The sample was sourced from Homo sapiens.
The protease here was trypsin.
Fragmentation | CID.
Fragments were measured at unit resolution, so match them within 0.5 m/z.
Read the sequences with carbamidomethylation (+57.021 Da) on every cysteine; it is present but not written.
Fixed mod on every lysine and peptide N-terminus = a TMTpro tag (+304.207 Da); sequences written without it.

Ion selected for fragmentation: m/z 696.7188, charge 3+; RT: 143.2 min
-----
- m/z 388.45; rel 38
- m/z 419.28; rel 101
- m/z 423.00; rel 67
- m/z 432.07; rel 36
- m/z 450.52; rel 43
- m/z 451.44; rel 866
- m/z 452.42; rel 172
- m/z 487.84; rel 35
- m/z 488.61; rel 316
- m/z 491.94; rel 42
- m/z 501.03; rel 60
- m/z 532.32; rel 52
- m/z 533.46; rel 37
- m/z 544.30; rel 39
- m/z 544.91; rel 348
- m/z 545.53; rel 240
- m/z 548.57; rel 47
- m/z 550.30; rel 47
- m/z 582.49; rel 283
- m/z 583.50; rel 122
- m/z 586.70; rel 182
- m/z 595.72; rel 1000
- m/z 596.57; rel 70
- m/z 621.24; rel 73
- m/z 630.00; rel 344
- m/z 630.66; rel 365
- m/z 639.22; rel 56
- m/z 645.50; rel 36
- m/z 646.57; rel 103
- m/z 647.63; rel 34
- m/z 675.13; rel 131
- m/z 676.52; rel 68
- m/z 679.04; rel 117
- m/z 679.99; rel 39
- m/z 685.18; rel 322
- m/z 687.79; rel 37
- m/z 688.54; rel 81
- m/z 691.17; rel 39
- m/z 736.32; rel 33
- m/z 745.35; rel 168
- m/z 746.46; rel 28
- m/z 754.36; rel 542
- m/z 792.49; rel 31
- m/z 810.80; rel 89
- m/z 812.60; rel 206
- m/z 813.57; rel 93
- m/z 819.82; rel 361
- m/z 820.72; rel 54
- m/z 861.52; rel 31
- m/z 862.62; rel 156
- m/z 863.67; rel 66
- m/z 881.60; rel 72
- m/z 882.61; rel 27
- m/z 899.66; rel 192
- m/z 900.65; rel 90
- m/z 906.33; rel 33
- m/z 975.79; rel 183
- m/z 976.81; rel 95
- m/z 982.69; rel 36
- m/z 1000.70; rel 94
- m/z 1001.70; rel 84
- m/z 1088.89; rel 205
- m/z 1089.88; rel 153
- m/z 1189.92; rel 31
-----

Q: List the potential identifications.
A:
1) DIISELLTSDDMK	99%

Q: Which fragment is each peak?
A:
595.72  b8++
451.44  y1
754.36  b11++
819.82  b12++
544.91  b7++
630.00  b9-H2O++
488.61  b6++
582.49  y2
812.60  y4
1088.89  b7
899.66  y5
975.79  b6
586.70  b8-H2O++
452.42  y1 isotope
862.62  b5
1089.88  b7 isotope
583.50  y2 isotope
646.57  b3
976.81  b6 isotope
1000.70  y6
813.57  y4 isotope
900.65  y5 isotope
810.80  b12-H2O++
881.60  y5-H2O
863.67  b5 isotope
501.03  y6++
639.22  b9++
450.52  y5++
491.94  y6-H2O++
647.63  b3 isotope
1189.92  b8

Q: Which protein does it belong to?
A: FAST kinase domain-containing protein 2, mitochondrial (FASTKD2, Q9NYY8), residues 523 to 535.

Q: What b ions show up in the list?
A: b3, b5, b6, b7, b8, b9, b11 and b12.

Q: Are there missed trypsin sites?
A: No missed sites.